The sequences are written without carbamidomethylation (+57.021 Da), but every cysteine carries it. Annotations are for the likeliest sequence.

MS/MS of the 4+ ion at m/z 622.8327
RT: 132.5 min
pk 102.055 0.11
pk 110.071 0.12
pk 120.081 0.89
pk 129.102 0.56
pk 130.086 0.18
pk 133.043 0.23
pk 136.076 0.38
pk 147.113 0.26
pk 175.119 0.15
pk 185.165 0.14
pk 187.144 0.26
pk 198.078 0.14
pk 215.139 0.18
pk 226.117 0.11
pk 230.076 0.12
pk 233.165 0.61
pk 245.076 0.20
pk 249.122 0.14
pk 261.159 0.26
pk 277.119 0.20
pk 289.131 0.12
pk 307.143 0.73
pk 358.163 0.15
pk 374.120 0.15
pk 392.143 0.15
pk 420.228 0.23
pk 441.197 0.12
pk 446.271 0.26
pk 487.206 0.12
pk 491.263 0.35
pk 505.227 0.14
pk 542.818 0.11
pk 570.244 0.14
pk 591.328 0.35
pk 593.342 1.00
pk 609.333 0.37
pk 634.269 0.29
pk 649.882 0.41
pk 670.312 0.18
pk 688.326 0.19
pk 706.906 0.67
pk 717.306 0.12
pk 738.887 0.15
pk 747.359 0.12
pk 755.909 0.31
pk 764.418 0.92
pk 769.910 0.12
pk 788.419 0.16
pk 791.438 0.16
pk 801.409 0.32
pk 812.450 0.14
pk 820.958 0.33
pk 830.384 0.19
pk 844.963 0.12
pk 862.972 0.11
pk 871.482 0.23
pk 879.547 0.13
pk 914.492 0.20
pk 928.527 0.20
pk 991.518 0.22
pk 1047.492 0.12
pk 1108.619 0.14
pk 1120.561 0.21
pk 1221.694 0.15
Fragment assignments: y1 +K 147.113, y2 +C 307.143, y3 +L 420.228, y4 +A 491.263, y8 928.527, y9++ +R 542.818, y10++ +T 593.342, y11++ +L 649.882, y12++ +N 706.906, y13++ +D 764.418, y14++ +L 820.958, y15++ +T 871.482, b2 +LF 261.159, b4 +ED 505.227, b5 +E 634.269, b6 +L 747.359, y1-H2O 129.102, y1-NH3 130.086, y2-H2O 289.131, y13-NH3++ 755.909, y14-NH3++ 812.450, y15-NH3++ 862.972, b7-H2O 830.384, a2 233.165, int. LT-CO 187.144, int. LT 215.139, int. PQ 226.117, int. DN 230.076, int. ED 245.076, int. FE-CO 249.122, int. FE 277.119, int. DEL 358.163, int. EDE 374.120, int. FED 392.143, int. EDEL 487.206, Imm-E 102.055, Imm-F 120.081, Imm-C(cam) 133.043
Sequences that fit:
* LFEDELTLDNLTRPQLVALCK (high, 99%)
PTMs: only the fixed ones
Molecular formula: C110H182N28O35S
Precursor mass error: -1.1 ppm
Matched intensity: 70%
Source protein: Mitochondrial proton/calcium exchanger protein (Letm1, Q9Z2I0)
Residues: 310-330
Measured neutral mass: 2487.302 Da
Order not shown by the fragments: L1-F2, E3-D4, P14-V17

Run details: This sample is of Mus musculus origin. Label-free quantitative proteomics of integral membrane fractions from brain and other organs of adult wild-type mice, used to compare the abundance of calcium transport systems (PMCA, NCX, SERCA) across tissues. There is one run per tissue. Sample details: genotype: wild type; material: kidney; extract: integral membrane fraction (carbonate-extracted); time: adult. The digesting enzyme was trypsin.